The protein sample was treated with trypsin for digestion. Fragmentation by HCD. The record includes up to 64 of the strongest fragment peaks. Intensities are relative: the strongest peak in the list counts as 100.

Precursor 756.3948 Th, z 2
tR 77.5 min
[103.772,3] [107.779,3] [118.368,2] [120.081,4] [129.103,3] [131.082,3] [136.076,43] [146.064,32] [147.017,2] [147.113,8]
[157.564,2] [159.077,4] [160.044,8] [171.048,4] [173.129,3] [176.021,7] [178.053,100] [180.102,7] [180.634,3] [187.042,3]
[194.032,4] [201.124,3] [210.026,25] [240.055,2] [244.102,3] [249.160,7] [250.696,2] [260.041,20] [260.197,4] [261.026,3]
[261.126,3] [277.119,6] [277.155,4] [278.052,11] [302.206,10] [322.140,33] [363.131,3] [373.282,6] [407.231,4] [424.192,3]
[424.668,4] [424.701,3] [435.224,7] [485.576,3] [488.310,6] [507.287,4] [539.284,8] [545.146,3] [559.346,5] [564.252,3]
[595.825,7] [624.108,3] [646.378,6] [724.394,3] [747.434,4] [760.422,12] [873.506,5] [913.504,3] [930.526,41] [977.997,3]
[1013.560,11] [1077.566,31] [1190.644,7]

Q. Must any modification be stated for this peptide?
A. Yes, the following: oxidation on M5.

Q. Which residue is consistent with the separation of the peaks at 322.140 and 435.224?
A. Difference 113.084, in line with leucine or isoleucine (L/I) (residue mass 113.084).

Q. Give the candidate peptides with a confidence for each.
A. SAYLM(+15.99)GLNSADLLK 99%

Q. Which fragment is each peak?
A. 129.103 -> y1-H2O | 131.082 -> a2 | 136.076 -> Imm-Y | 147.113 -> y1 | 159.077 -> b2 | 249.160 -> int(YL-CO) | 260.197 -> y2 | 261.126 -> int(LM(+15.99)) | 277.155 -> int(YL) | 322.140 -> b3 | 373.282 -> y3 | 407.231 -> a4 | 424.192 -> int(YLM(+15.99)) | 435.224 -> b4 | 488.310 -> y4 | 507.287 -> y10-CH4SO++ | 539.284 -> y10++ | 559.346 -> y5 | 564.252 -> b5-H2O | 595.825 -> y11++ | 646.378 -> y6 | 724.394 -> prec-CH4SO++ | 760.422 -> y7 | 873.506 -> y8 | 913.504 -> y9-NH3 | 930.526 -> y9 | 1013.560 -> y10-CH4SO | 1077.566 -> y10 | 1190.644 -> y11